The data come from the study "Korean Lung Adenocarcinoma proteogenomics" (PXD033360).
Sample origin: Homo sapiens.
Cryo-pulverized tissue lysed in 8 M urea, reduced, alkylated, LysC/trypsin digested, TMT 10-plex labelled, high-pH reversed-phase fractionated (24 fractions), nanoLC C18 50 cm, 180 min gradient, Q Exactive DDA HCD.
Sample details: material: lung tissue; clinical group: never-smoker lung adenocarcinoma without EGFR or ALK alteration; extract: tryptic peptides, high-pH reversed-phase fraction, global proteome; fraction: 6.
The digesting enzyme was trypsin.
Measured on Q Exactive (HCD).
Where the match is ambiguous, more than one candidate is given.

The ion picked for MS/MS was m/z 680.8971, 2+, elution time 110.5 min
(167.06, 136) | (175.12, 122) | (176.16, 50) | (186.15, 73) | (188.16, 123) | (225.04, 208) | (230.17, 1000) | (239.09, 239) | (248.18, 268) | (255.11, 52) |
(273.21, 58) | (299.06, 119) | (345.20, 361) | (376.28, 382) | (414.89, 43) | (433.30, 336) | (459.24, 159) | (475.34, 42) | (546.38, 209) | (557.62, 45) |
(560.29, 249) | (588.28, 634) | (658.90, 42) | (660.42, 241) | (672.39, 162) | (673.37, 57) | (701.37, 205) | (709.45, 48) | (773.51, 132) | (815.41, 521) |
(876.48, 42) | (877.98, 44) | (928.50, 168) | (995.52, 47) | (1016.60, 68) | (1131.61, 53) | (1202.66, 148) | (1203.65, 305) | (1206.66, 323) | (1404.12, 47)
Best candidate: [TMT6plex]-DNEINIGK[TMT6plex], secure, 99%
Modified residues: a TMT 6/10/11-plex tag on the N-terminus and a TMT 6/10/11-plex tag on K8 | Matched intensity: 65% | Bond coverage: 7 of 7 | Protein: Very large A-kinase anchor protein (CRYBG3, Q68DQ2) | Neutral mass: 1359.780 Da | Order not shown by the fragments: none
Fragment assignments: tag ion 230.17, b1 345.20, y1 376.28, y2 433.30, b2 459.24, y3 546.38, a3 560.29, b3 588.28, y4 660.42, p-NH3++ 672.39, a4 673.37, b4 701.37, y5 773.51, b5 815.41, b6 928.50, y7 1016.60